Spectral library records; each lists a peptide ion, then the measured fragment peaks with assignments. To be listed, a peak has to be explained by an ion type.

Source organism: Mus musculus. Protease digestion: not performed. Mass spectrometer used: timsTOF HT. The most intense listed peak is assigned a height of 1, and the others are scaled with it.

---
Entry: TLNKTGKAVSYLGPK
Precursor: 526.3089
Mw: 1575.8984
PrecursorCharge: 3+
mz: [187.147, 301.190, 398.738, 407.742, 414.273, 492.624, 500.789, 510.299, 560.825, 577.340, 582.336, 615.867, 624.870, 664.367, 672.890, 681.889, 729.426, 738.432, 738.933, 763.442, 814.477, 834.469, 962.576, 1019.586, 1120.631]
intensity: [0.100, 0.110, 0.072, 0.122, 0.126, 0.136, 0.038, 0.097, 0.092, 0.166, 0.055, 0.048, 0.478, 0.889, 0.081, 1.000, 0.060, 0.171, 0.232, 0.305, 0.038, 0.381, 0.052, 0.080, 0.056]
assignment: ["a2", "y3", "b8-H2O²⁺", "b8²⁺", "y4", "y14³⁺", "b10²⁺", "y10²⁺", "y11²⁺", "y5", "b11²⁺", "y12-H2O²⁺", "y12²⁺", "y6", "y13-H2O²⁺", "y13²⁺", "y14-H2O²⁺", "y14²⁺", "y14²⁺ 13C", "y7", "b8", "y8", "y9", "y10", "y11"]
Est. probability: 99%

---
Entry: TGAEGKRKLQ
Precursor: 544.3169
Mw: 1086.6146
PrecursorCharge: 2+
mz: [359.159, 388.255, 471.277, 493.787, 535.799, 672.453, 712.450, 729.474, 828.464, 858.508, 941.557, 986.574]
intensity: [0.256, 0.685, 0.449, 0.606, 1.000, 0.563, 0.288, 0.555, 0.213, 0.650, 0.201, 0.185]
assignment: ["b4", "y3", "b9²⁺", "y9²⁺", "precursor-NH3²⁺", "y5", "y6-NH3", "y6", "b8", "y7", "b9", "y9"]
Est. probability: 99%

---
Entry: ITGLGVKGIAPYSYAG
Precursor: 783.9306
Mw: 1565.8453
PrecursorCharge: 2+
mz: [261.126, 310.134, 322.137, 397.175, 560.237, 585.845, 620.359, 620.853, 629.367, 629.866, 657.288, 669.425, 701.893, 702.394, 710.895, 728.323, 737.911, 746.416, 775.431, 839.541, 910.569, 1170.688, 1239.724, 1240.695, 1257.721, 1258.724]
intensity: [0.091, 0.077, 0.098, 0.165, 0.119, 0.143, 0.863, 0.317, 0.501, 0.605, 1.000, 0.071, 0.365, 0.435, 0.295, 0.313, 0.098, 0.080, 0.091, 0.187, 0.951, 0.230, 0.081, 0.091, 0.260, 0.315]
assignment: ["internal PY", "y3", "internal SYA", "y4", "y5", "b12²⁺", "b13-H2O²⁺", "b13-NH3²⁺", "b13²⁺", "b13²⁺ 13C", "y6", "b7", "b14-H2O²⁺", "b14-NH3²⁺", "b14²⁺", "y7", "b15-NH3²⁺", "b15²⁺", "precursor-NH3²⁺", "b9", "b10", "b12", "b13-H2O", "b13-NH3", "b13", "b13 13C"]
Est. probability: 99%